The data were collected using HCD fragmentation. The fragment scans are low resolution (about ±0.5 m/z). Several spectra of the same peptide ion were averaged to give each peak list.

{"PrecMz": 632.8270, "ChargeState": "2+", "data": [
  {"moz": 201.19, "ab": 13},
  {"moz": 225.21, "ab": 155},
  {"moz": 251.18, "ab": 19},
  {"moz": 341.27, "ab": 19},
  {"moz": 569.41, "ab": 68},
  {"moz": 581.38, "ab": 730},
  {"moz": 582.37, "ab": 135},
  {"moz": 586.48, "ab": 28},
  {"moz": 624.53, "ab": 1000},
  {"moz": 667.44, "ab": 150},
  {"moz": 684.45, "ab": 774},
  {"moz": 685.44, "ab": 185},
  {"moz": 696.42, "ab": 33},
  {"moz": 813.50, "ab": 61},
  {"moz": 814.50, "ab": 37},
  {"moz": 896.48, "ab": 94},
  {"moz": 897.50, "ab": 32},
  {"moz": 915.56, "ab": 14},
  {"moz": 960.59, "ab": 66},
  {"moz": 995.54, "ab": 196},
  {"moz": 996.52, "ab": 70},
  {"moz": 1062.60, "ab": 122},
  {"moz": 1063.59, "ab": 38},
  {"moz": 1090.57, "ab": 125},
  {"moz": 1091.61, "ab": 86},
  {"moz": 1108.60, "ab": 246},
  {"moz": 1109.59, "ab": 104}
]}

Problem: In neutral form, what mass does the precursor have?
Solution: 1263.639 Da. Working: subtract the proton mass 1.00728 from the m/z, then multiply by 2.

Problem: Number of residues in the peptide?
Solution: Its length is 10 residues.

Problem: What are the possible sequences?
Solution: RIVEADQFMR
Confidence in the match: confident

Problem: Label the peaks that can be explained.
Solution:
  581.38 y4
  696.42 y5 +D
  896.48 y7 +EA
  995.54 y8 +V
  1108.60 y9 +I
  569.41 b5
  684.45 b6 +D
  1090.57 b9 +QFM
  667.44 b6-NH3
  341.27 a3
  1062.60 a9
  582.37 y4 13C
  685.44 b6 13C
  897.50 y7 13C
  996.52 y8 13C
  1109.59 y9 13C